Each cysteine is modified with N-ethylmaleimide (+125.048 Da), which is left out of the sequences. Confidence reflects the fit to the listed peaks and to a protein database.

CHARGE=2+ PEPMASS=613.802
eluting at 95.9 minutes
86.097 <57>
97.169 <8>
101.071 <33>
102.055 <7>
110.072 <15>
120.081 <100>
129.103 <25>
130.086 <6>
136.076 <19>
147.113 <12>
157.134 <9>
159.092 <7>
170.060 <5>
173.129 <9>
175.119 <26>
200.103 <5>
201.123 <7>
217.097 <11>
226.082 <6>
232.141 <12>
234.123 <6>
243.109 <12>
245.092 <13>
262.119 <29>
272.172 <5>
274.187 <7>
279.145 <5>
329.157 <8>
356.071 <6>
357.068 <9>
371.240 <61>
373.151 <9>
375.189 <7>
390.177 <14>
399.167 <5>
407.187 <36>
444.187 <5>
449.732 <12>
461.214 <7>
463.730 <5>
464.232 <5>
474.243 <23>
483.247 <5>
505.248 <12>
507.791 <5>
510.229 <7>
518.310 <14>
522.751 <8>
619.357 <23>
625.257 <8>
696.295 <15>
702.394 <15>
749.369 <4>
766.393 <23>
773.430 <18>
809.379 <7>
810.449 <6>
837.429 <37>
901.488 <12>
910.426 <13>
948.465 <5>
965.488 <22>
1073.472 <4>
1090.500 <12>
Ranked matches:
1. FNQAM(ox)TFPVR	0.99
Formula: C55H83N15O15S
Monoisotopic mass: 1225.5914 Da
Share of listed intensity explained: 57%
Protein: Condensin complex subunit 1 (Cap-D2, Q9VAJ1)
Position in protein: 237-246
Taxon: Drosophila melanogaster
Order not fixed by the main ion series: F1-N2
Explained peaks: [(101.071, "Q immonium"), (120.081, "F immonium"), (175.119, "y1"), (200.103, "internal QA"), (234.123, "a2"), (243.109, "internal NQ"), (245.092, "b2-NH3"), (262.119, "b2"), (274.187, "y2"), (371.240, "y3"), (373.151, "b3-NH3"), (375.189, "y6-NH3 2+"), (390.177, "b3"), (444.187, "b4-NH3"), (461.214, "b4"), (474.243, "y8-H2O 2+"), (483.247, "y8 2+"), (518.310, "y4"), (619.357, "y5"), (702.394, "y6-CH4SO"), (749.369, "y6-NH3"), (766.393, "y6"), (773.430, "y7-CH4SO"), (837.429, "y7"), (901.488, "y8-CH4SO"), (948.465, "y8-NH3"), (965.488, "y8")]

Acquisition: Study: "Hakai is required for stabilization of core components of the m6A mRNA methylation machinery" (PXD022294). Species: Drosophila melanogaster. The digestion used trypsin. How were the spectra acquired? On Q Exactive Plus, using HCD.